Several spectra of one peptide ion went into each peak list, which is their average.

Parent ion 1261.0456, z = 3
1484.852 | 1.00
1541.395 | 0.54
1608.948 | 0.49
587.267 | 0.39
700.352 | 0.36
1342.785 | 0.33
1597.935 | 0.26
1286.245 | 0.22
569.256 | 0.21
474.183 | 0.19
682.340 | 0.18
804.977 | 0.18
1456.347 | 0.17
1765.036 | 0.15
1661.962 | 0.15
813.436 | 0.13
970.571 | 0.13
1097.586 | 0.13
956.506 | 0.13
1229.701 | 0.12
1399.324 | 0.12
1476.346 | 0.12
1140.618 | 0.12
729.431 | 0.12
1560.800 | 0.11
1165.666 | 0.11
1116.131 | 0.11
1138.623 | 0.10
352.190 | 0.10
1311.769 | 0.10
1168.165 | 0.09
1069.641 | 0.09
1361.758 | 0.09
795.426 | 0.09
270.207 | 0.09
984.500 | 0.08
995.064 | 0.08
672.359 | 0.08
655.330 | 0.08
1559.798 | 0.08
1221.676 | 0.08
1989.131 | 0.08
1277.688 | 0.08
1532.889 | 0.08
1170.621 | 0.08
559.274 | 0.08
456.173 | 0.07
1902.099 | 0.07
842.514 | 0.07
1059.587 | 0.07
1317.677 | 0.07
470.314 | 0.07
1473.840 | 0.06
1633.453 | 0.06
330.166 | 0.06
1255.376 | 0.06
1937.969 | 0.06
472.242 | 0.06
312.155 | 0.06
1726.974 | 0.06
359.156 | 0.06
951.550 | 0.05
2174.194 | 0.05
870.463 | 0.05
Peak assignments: 470.31 -> y4, 729.43 -> y7, 842.51 -> y8, 970.57 -> y9, 1069.64 -> y10, 1311.77 -> y12, 1608.95 -> y15, 804.98 -> y15 2+, 1765.04 -> y17, 1902.10 -> y18, 951.55 -> y18 2+, 1989.13 -> y19, 995.06 -> y19 2+, 1059.59 -> y20 2+, 1116.13 -> y21 2+, 1165.67 -> y22 2+, 1229.70 -> y23 2+, 1286.25 -> y24 2+, 1342.79 -> y25 2+, 1399.32 -> y26 2+, 1456.35 -> y27 2+, 1484.85 -> y28 2+, 1541.40 -> y29 2+, 1597.94 -> y30 2+, 1633.45 -> y31 2+, 1661.96 -> y32 2+, 330.17 -> b3, 587.27 -> b6, 700.35 -> b7, 813.44 -> b8, 870.46 -> b9, 984.50 -> b10, 1097.59 -> b11, 1476.35 -> y28-NH3 2+, 312.16 -> b3-H2O, 569.26 -> b6-H2O, 682.34 -> b7-H2O, 795.43 -> b8-H2O, 1532.89 -> b15-H2O, 559.27 -> a6, 672.36 -> a7, 956.51 -> a10, 1255.38 -> prec-NH3 3+, 359.16 -> internal-TEGA
Possible sequences:
* IDTEGALLGNIILQVLESHGVPTVNKVQLGTTPVVR - very strong
Modified residues: none | Chemical formula: C168H286N46O52 | Protein: Glycine betaine-binding protein YehZ (yehZ, P33362) | Protein positions: 33-68 | Order not fixed by the main ion series: I1-T3, G20-V21, P22-V24, N25-K26, G30-T32, P33-R36

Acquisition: The sample was prepared from Escherichia coli. Acquired with HCD fragmentation.